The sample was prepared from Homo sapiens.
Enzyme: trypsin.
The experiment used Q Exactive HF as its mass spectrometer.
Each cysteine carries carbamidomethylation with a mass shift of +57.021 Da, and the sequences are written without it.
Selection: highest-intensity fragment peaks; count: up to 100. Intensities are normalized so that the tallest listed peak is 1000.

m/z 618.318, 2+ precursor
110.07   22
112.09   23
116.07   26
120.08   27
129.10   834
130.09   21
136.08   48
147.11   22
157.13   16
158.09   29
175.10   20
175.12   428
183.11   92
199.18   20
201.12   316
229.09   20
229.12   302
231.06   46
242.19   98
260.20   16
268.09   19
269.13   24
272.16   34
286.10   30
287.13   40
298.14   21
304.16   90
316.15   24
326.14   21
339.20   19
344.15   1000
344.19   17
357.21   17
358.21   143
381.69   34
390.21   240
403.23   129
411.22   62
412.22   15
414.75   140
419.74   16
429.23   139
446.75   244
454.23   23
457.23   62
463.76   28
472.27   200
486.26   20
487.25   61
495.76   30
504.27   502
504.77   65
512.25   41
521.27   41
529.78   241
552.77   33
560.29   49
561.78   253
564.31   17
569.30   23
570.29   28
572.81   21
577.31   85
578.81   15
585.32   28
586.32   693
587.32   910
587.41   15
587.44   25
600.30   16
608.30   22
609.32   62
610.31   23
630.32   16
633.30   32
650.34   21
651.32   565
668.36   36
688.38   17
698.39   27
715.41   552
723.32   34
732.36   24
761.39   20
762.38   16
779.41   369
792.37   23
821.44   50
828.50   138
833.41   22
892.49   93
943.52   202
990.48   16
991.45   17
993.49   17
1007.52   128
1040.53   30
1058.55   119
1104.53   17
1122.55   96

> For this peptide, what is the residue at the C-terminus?
R, that is, arginine.

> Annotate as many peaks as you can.
175.12 [y1 +R], 304.16 [y2 +E], 403.23 [y3 +V], 504.27 [y4 +T], 651.32 [y5 +M[+15.9949]], 779.41 [y6 +K], 390.21 [y6^2], 892.49 [y7 +L], 446.75 [y7^2], 1007.52 [y8 +D], 1122.55 [y9 +D], 561.78 [y9^2], 229.12 [b2 +LD], 344.15 [b3 +D], 457.23 [b4 +L], 732.36 [b6 +KM[+15.9949]], 833.41 [b7 +T], 158.09 [y1-17], 287.13 [y2-17], 487.25 [y4-17], 587.32 [y5-64], 633.30 [y5-18], 715.41 [y6-64], 761.39 [y6-18], 762.38 [y6-17], 358.21 [y6-64^2], 381.69 [y6-17^2], 828.50 [y7-64], 414.75 [y7-64^2], 943.52 [y8-64], 495.76 [y8-17^2], 1058.55 [y9-64], 1104.53 [y9-18], 529.78 [y9-64^2], 552.77 [y9-18^2], 326.14 [b3-18], 668.36 [b6-64], 201.12 [a2], 316.15 [a3], 429.23 [a4], 586.32 [parent-64^2], 609.32 [parent-18^2], 231.06 [internal DD], 242.19 [internal LK], 357.21 [internal DLK], 112.09 [Imm-R-17]

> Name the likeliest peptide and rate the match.
LDDLKM[+15.9949]TVER, high, 99%